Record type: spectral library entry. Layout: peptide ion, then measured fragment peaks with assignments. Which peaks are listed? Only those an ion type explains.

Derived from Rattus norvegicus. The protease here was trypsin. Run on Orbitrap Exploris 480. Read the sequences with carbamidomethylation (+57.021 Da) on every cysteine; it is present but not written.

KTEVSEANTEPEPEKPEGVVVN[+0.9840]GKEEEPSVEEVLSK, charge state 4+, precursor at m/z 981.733
MZ:3478.630; int:58; ann:b32
MZ:2937.404; int:79; ann:b27
MZ:2835.422; int:326; ann:y26
MZ:2679.311; int:60; ann:b25
MZ:2609.322; int:370; ann:y24
MZ:2383.236; int:109; ann:y22
MZ:2365.146; int:155; ann:b22
MZ:2255.131; int:366; ann:y21
MZ:2151.047; int:88; ann:b20
MZ:2029.039; int:46; ann:y19
MZ:1872.951; int:63; ann:y17
MZ:1773.885; int:74; ann:y16
MZ:1674.799; int:44; ann:y15
MZ:1559.784; int:416; ann:y14
MZ:1541.698; int:84; ann:b14
MZ:1374.663; int:212; ann:y12
MZ:1315.599; int:317; ann:b12
MZ:1245.619; int:213; ann:y11
MZ:1116.582; int:177; ann:y10
MZ:1089.506; int:532; ann:b10
MZ:1026.490; int:65; ann:b19^2+
MZ:987.536; int:773; ann:y9
MZ:960.465; int:223; ann:b9
MZ:890.485; int:52; ann:y8
MZ:873.468; int:74; ann:y8-17
MZ:859.419; int:141; ann:b8
MZ:745.370; int:157; ann:b7
MZ:704.387; int:108; ann:y6
MZ:674.339; int:92; ann:b6
MZ:581.290; int:123; ann:internal PEPEK
MZ:575.343; int:50; ann:y5
MZ:542.250; int:79; ann:internal PSVEE
MZ:482.262; int:61; ann:internal PEGVV
MZ:471.731; int:106; ann:b9-18^2+
MZ:458.262; int:114; ann:b4
MZ:453.199; int:62; ann:internal EPEP
MZ:446.297; int:99; ann:y4
MZ:383.195; int:60; ann:internal PEGV
MZ:359.194; int:60; ann:b3
MZ:355.198; int:341; ann:internal PEK
MZ:347.229; int:210; ann:y3
MZ:234.145; int:302; ann:y2
MZ:231.098; int:90; ann:internal TE
MZ:230.151; int:77; ann:b2
MZ:227.103; int:382; ann:internal EP
MZ:199.108; int:127; ann:internal EP-28
MZ:186.123; int:104; ann:internal GK
MZ:147.113; int:152; ann:y1
MZ:129.102; int:999; ann:y1-18
P(correct): 98%

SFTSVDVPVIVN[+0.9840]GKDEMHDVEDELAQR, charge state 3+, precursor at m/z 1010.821
MZ:2509.178; int:183; ann:y22
MZ:2394.156; int:184; ann:y21
MZ:2295.092; int:999; ann:y20
MZ:2098.973; int:127; ann:y18
MZ:1985.891; int:158; ann:y17
MZ:1886.813; int:126; ann:y16
MZ:1771.792; int:131; ann:y15
MZ:1586.679; int:155; ann:y13
MZ:1471.639; int:93; ann:y12
MZ:1299.655; int:184; ann:b13-17
MZ:1211.573; int:198; ann:y10
MZ:1139.046; int:127; ann:y20-18^2+
MZ:1099.521; int:95; ann:y19^2+
MZ:1074.505; int:119; ann:y9
MZ:959.481; int:113; ann:y8
MZ:943.912; int:114; ann:y16^2+
MZ:860.411; int:84; ann:y7
MZ:731.372; int:90; ann:y6
MZ:718.341; int:105; ann:b7-18
MZ:637.283; int:146; ann:b6
MZ:616.341; int:197; ann:y5
MZ:524.308; int:154; ann:internal PVIVN[+0.9840]
MZ:504.245; int:114; ann:b5-18
MZ:405.177; int:248; ann:b4-18
MZ:403.182; int:178; ann:internal TSVD
MZ:336.156; int:146; ann:b3
MZ:310.213; int:171; ann:internal PVI
MZ:302.135; int:115; ann:internal SVD
MZ:235.108; int:396; ann:b2
MZ:207.113; int:469; ann:a2
MZ:175.119; int:202; ann:y1
MZ:120.081; int:454; ann:imm F
P(correct): 98%